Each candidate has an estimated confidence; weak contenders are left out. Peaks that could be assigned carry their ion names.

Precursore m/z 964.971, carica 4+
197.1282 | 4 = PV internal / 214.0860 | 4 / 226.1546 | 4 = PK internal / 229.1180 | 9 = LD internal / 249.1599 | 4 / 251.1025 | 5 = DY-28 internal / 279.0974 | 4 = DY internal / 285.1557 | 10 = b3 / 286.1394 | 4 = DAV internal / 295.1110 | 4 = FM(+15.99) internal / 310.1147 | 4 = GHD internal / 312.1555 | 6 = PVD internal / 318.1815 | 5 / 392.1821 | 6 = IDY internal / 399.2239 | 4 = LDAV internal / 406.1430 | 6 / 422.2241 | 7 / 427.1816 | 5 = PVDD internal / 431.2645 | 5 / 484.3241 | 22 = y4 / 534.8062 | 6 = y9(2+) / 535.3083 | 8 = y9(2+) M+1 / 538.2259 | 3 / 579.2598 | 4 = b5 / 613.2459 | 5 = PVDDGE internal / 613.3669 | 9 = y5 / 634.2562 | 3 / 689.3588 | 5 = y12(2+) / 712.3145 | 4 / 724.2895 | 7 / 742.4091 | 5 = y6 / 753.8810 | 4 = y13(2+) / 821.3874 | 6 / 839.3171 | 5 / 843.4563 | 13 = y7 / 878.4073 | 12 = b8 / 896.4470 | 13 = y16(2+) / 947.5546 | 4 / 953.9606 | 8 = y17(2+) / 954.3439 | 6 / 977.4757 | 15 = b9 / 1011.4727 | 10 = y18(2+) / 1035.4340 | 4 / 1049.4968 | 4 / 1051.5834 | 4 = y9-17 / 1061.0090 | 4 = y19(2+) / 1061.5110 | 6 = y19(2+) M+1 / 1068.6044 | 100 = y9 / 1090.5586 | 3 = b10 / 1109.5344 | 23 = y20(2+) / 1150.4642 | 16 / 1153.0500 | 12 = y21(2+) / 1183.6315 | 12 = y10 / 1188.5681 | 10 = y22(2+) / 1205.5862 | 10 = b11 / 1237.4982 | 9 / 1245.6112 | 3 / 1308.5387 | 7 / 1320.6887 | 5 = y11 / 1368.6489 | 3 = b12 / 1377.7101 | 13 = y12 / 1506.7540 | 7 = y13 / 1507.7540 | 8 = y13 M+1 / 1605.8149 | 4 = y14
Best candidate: GVQFM(+15.99)LDAVIDYLASPVDDGEVEGHDPKTEEPIVR
Probability: 0.99
Mods: oxidation on M5
Chemical formula: C169H262N42O59S
Cleavages seen: 24 of 34
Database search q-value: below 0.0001
Protein match: Elongation factor G (fusA-1, Q8KAG9)
Location: 275-309
Species: Chlorobaculum tepidum

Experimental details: The analysed material came from Chlorobaculum tepidum TLS. Sample conditions: material: whole cell lysate; time: 20 hours post incubation. Cleaved with trypsin. Fragmentation method: HCD.